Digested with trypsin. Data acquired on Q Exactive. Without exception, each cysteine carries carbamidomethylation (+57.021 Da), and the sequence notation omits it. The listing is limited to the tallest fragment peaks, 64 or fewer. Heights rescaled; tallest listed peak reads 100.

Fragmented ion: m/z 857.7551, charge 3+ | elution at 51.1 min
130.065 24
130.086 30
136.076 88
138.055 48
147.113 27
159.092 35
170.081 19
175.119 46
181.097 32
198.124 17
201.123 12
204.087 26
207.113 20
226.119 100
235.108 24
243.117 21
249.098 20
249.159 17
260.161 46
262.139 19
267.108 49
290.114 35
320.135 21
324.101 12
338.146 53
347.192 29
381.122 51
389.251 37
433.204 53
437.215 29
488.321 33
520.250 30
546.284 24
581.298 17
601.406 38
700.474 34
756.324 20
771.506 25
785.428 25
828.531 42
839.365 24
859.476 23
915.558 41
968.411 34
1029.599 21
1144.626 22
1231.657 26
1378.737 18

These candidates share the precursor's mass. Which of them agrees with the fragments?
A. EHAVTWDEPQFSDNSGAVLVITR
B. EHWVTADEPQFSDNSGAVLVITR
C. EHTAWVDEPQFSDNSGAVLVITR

EHAVTWDEPQFSDNSGAVLVITR, listed as A. Number of matched b and y ions: 17 for A, 15 for B and 15 for C.

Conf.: 0.99
Marked peaks: 226.119 internal PQ | 338.146 b3 | 267.108 b2 | 175.119 y1 | 828.531 y8 | 915.558 y9 | 601.406 y5 | 389.251 y3 | 159.092 imm. W | 968.411 b8 | 700.474 y6 | 488.321 y4 | 520.250 b5-H2O | 437.215 b4 | 1231.657 y12 | 771.506 y7 | 235.108 internal FS | 839.365 b7 | 1144.626 y11 | 320.135 b3-H2O | 1029.599 y10 | 207.113 internal FS-CO | 249.098 b2-H2O | 1378.737 y13 | 198.124 internal PQ-CO | 201.123 internal VT